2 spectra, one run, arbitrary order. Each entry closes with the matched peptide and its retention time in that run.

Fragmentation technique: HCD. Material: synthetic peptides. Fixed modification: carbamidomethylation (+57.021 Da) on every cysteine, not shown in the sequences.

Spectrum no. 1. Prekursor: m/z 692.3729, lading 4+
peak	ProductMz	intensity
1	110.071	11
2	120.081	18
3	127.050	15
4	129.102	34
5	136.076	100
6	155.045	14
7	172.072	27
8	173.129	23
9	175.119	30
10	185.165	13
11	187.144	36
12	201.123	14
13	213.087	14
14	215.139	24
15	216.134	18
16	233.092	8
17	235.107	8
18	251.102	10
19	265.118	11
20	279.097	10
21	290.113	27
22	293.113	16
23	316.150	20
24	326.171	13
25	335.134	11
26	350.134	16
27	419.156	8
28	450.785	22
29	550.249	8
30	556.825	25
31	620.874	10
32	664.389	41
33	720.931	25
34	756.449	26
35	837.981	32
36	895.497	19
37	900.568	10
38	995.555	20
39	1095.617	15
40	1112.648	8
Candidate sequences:
- GNYETLVSLDYAISKPDILTRIER [0.99]
Explained peaks: 136.076: imm(Y), 155.045: b2-NH3, 172.072: b2, 173.129: int SL-CO, 175.119: y1, 187.144: int TL-CO, 201.123: int SL, 213.087: int PD, 215.139: int TL, 216.134: int SK, 235.107: int YA, 251.102: int DY-CO, 265.118: int YE-CO, 279.097: int DY, 293.113: int YE, 316.150: int SLD, 326.171: int PDI, 335.134: b3, 350.134: int DYA, 450.785: y7(2+), 556.825: y9(2+), 620.874: y10(2+), 664.389: y11(2+), 720.931: y12(2+), 756.449: y13(2+), 837.981: y14(2+), 895.497: y15(2+), 900.568: y7, 995.555: y17(2+), 1095.617: y9-NH3, 1112.648: y9
Retention time: 52.9 min

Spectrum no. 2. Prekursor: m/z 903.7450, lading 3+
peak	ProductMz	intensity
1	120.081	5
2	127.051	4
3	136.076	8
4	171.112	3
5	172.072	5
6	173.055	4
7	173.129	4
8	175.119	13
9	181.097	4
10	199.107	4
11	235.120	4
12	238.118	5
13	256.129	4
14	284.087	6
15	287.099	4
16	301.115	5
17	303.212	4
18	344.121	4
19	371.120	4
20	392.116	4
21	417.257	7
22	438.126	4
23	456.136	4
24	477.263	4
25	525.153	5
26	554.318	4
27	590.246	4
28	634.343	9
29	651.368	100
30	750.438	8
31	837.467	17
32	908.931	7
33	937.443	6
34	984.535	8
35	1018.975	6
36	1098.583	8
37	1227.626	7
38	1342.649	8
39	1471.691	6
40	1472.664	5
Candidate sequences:
- GDNGESIYGPTFEDENFSVPHNKR [0.99]
Explained peaks: 120.081: imm(F), 136.076: imm(Y), 171.112: int PT-CO, 172.072: int NG, 173.055: b2, 175.119: y1, 181.097: int PT-H2O, 199.107: int PT, 235.120: int PH, 238.118: int GPT-H2O, 256.129: int GPT, 287.099: b3, 301.115: int NGE, 303.212: y2, 344.121: b4, 417.257: y3, 456.136: b5-NH3, 554.318: y4, 590.246: int PTFED, 634.343: y5-NH3, 651.368: y5, 750.438: y6, 837.467: y7, 908.931: y15(2+), 937.443: y16(2+), 984.535: y8, 1018.975: y17(2+), 1098.583: y9, 1227.626: y10, 1342.649: y11, 1471.691: y12
Retention time: 36.7 min